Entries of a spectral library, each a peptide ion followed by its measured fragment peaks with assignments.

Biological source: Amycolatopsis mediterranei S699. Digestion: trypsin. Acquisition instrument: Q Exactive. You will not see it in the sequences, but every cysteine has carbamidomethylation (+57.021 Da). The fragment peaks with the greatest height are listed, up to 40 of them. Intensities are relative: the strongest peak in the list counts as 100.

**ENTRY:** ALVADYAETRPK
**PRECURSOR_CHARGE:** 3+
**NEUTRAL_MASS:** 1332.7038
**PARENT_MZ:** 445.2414
m/e	Relative intensity	annotation
129.102	7.0	y1-H2O
136.075	41.4	immonium Y
141.066	4.1
143.118	25.5	internal VA-CO
157.133	100.0	a2
159.076	3.4	internal AD-CO
171.112	19.5	internal VA
185.128	40.7	b2
185.165	13.9	internal LV-CO
187.072	5.5	internal AD
207.112	4.9	internal YA-CO
207.792	4.7
213.159	4.3	internal LV
235.108	5.2	internal YA
244.165	10.2	y2
251.102	18.4	internal DY-CO
279.097	6.8	internal DY
284.197	3.8	b3
286.139	22.3	internal VAD
350.133	13.4	internal ADY
351.200	3.8	y6²⁺
359.027	3.4
373.217	3.5
400.265	5.4	y3
432.731	15.9	y7²⁺
458.234	3.3	internal AETR
490.244	13.1	y8²⁺
501.313	28.3	y4
502.325	5.8
525.763	26.8	y9²⁺
573.297	3.7
575.298	15.2	y10²⁺
612.344	3.7	y5-H2O
630.355	42.1	y5
701.392	57.5	y6
736.334	3.6
864.456	26.4	y7
962.449	3.5	y8-NH3
979.482	31.8	y8
1050.518	14.9	y9
Conf.: 99%

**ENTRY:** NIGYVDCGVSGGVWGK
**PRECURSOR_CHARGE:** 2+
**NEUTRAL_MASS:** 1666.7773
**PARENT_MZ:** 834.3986
m/e	Relative intensity	annotation
129.102	5.1	y1-H2O
136.076	22.4	immonium Y
141.103	4.1
155.118	7.0
183.113	12.2
193.098	4.1	internal GY-CO
200.139	100.0	a2
201.123	3.8
204.134	18.4	y2
221.092	12.0	internal GY
228.134	72.9	b2
285.155	39.7	b3
320.158	3.6	internal GYV
390.213	28.0	y3
420.220	5.1	a4
448.217	6.2	b4
519.286	4.5
603.321	11.1	y6
690.359	33.6	y7
846.447	20.8	y9
847.439	6.0
941.988	4.2
973.997	6.3
977.509	4.9
1006.471	18.7	y10
1009.513	4.7
1113.589	5.6
1121.506	48.6	y11
1220.581	29.6	y12
1221.565	18.7
1383.613	4.9	y13
1440.662	22.8	y14
1441.650	25.8
Conf.: 99%

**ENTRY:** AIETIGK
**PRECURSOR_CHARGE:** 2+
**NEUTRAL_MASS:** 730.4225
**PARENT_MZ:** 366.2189
m/e	Relative intensity	annotation
70.066	26.8
72.081	3.8
84.045	3.6	immonium E-H2O
86.097	100.0	immonium L/I
110.071	8.4
129.102	6.4	y1-H2O
141.066	5.1
141.102	5.8
147.113	4.6	y1
154.086	6.1
157.134	53.3	a2
169.097	4.7
175.119	8.0
185.128	10.9	b2
186.087	7.0
196.144	6.5
197.128	11.2
201.123	3.7	y4-NH3²⁺
204.134	17.0	y2
207.138	3.6
224.140	4.5
243.625	5.2
287.140	4.0
288.202	6.6
317.218	8.0	y3
322.659	4.8
337.223	5.9
349.183	9.3
361.219	7.8
371.185	13.7
418.266	6.2	y4
474.302	10.3
486.239	5.5
504.277	8.8
529.297	8.6	y5-H2O
545.344	5.8
547.307	21.1	y5
573.273	7.5
619.303	8.2
644.305	4.2
Conf.: 99%